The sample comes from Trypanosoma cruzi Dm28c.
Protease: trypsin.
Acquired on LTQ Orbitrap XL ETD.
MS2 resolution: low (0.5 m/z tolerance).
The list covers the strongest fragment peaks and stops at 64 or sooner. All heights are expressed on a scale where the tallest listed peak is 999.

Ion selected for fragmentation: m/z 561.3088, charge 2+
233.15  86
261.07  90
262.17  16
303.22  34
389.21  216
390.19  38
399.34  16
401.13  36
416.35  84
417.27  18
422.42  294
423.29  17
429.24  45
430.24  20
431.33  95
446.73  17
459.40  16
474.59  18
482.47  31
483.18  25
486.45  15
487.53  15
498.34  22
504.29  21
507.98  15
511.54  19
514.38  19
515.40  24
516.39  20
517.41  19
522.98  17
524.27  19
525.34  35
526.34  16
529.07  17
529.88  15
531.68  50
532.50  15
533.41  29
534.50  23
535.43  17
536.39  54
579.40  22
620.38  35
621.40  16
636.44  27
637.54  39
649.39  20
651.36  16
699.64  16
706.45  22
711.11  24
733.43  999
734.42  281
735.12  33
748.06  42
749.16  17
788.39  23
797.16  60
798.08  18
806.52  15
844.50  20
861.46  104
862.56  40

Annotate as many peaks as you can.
{"303.22": "y2 +QR", "416.35": "y3 +L", "579.40": "y4 +Y", "636.44": "y5 +G", "733.43": "y6 +P", "861.46": "y7 +Q", "431.33": "y7++", "261.07": "b2 +FL", "389.21": "b3 +Q", "706.45": "b6 +PGY", "525.34": "b5-H2O", "233.15": "a2", "390.19": "b3 iso1", "417.27": "y3 iso1", "734.42": "y6 iso1", "862.56": "y7 iso1"}

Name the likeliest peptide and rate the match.
FLQPGYLQR
Assignment confidence: 0.99

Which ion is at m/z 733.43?
At m/z 733.43 the ion is y6, which denotes the last 6 residues (PGYLQR), charge 1+.

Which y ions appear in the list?
y2, y3, y4, y5, y6 and y7.

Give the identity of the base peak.
m/z 733.43 is labelled y6, which refers to the last 6 residues (PGYLQR), charge 1+.

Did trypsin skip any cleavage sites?
No missed sites.